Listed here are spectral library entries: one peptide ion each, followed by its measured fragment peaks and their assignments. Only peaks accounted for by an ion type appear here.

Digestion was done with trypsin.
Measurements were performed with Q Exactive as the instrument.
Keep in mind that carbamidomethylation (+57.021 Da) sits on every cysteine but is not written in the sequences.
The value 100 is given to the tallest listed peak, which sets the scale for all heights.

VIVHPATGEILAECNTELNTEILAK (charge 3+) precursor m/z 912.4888
201.09; 5 (int(AE))
216.10; 8 (int(NT))
218.15; 19 (y2)
331.23; 17 (y3)
421.29; 7 (a4)
444.32; 6 (y4)
449.29; 28 (b4)
509.29; 9 (b10²⁺)
569.29; 7 (int(PATGEI))
674.40; 6 (y6)
788.45; 25 (y7)
901.53; 28 (y8)
904.49; 72 (b9)
1017.57; 100 (b10)
1030.57; 25 (y9)
1130.65; 39 (b11)
1131.65; 42 (b11 iso1)
1201.69; 23 (b12)
1228.64; 8 (y11-NH3)
1245.66; 17 (y11)
1330.75; 32 (b13)
1405.71; 10 (y12)
Est. probability: 0.99

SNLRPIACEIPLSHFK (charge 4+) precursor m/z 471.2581
130.09; 8 (y1-NH3)
133.04; 18 (Imm-C(cam))
147.11; 17 (y1)
185.06; 6 (b2-NH3)
202.08; 21 (b2)
294.18; 13 (y2)
361.12; 8 (int(ACE))
364.71; 32 (y6²⁺)
372.17; 10 (int(SHF))
376.72; 7 (b7²⁺)
431.24; 17 (y3)
435.24; 16 (int(PLSH))
518.27; 32 (y4)
582.30; 20 (int(PLSHF))
631.36; 20 (y5)
664.38; 9 (b6-NH3)
681.41; 13 (b6)
728.41; 100 (y6)
735.42; 11 (b7-NH3)
752.44; 26 (b7)
912.48; 8 (b8)
1013.53; 6 (a9)
1041.52; 11 (b9)
Est. probability: 0.99

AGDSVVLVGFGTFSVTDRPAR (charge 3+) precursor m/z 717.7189
175.12; 7 (y1)
185.17; 13 (int(VL-CO))
199.15; 5 (int(VV))
213.16; 5 (int(VL))
244.09; 6 (b3)
313.11; 9 (b4-H2O)
331.12; 5 (b4)
343.21; 21 (y3)
402.20; 8 (a5)
412.18; 18 (b5-H2O)
430.19; 9 (b5)
499.31; 23 (y4)
677.35; 10 (y12²⁺)
698.36; 8 (y6-NH3)
705.86; 80 (y13²⁺)
755.39; 58 (y14²⁺)
811.93; 73 (y15²⁺)
861.47; 67 (y16²⁺)
861.97; 100 (y16²⁺ iso1)
1393.69; 8 (y13-NH3)
Est. probability: 0.99

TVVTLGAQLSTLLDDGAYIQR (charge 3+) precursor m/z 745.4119
173.13; 75 (a2)
175.12; 19 (y1)
183.11; 3 (b2-H2O)
187.14; 8 (int(TL-CO))
197.13; 2 (int(TL-H2O))
200.10; 2 (int(AQ))
201.12; 65 (b2)
215.14; 6 (int(TL))
229.12; 2 (int(LD))
242.15; 3 (int(QL))
244.09; 2 (int(DGA))
257.12; 11 (int(GAQ))
272.16; 2 (int(TLG))
282.18; 2 (b3-H2O)
284.16; 9 (int(LST-H2O))
286.15; 9 (y2-NH3)
288.08; 3 (int(DDG))
300.19; 16 (b3)
302.17; 2 (int(LST))
303.18; 15 (y2)
329.18; 2 (int(QLS))
343.20; 3 (int(TLGA))
344.15; 3 (int(LDD))
359.12; 5 (int(DDGA))
370.21; 10 (int(LGAQ))
383.23; 13 (b4-H2O)
399.24; 2 (y3-NH3)
401.24; 8 (b4)
415.26; 2 (int(LSTL))
416.26; 20 (y3)
496.32; 10 (b5-H2O)
514.33; 3 (b5)
553.34; 2 (b6-H2O)
579.33; 34 (y4)
624.37; 8 (b7-H2O)
642.38; 9 (b7)
650.36; 12 (y5)
707.38; 75 (y6)
752.43; 10 (b8-H2O)
770.44; 14 (b8)
822.41; 50 (y7)
865.52; 2 (b9-H2O)
883.53; 12 (b9)
919.43; 7 (y8-H2O)
920.42; 5 (y8-NH3)
937.44; 100 (y8)
952.54; 4 (b10-H2O)
1032.52; 2 (y9-H2O)
1050.52; 70 (y9)
1163.61; 19 (y10)
1264.65; 13 (y11)
1351.69; 22 (y12)
1464.77; 6 (y13)
Est. probability: 0.99

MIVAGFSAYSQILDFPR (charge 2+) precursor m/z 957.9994
136.08; 9 (Imm-Y)
143.12; 3 (int(VA-CO))
158.09; 4 (y1-NH3)
171.11; 4 (int(VA))
175.12; 27 (y1)
185.16; 4 (int(IV-CO))
213.16; 5 (int(IV))
217.14; 95 (a2)
228.13; 16 (int(VAG))
245.13; 90 (b2)
255.15; 17 (y2-NH3)
272.17; 31 (y2)
276.13; 5 (int(AGF))
284.20; 6 (int(IVA))
344.20; 34 (b3)
415.24; 6 (b4)
419.24; 83 (y3)
472.26; 6 (b5)
534.27; 17 (y4)
647.35; 22 (y5)
760.43; 19 (y6)
888.50; 9 (y7)
975.53; 68 (y8)
1138.59; 50 (y9)
1209.63; 44 (y10)
1296.66; 100 (y11)
1443.71; 35 (y12)
1500.75; 51 (y13)
1501.75; 73 (y13 iso1)
1571.80; 39 (y14)
1670.86; 20 (y15)
Est. probability: 0.99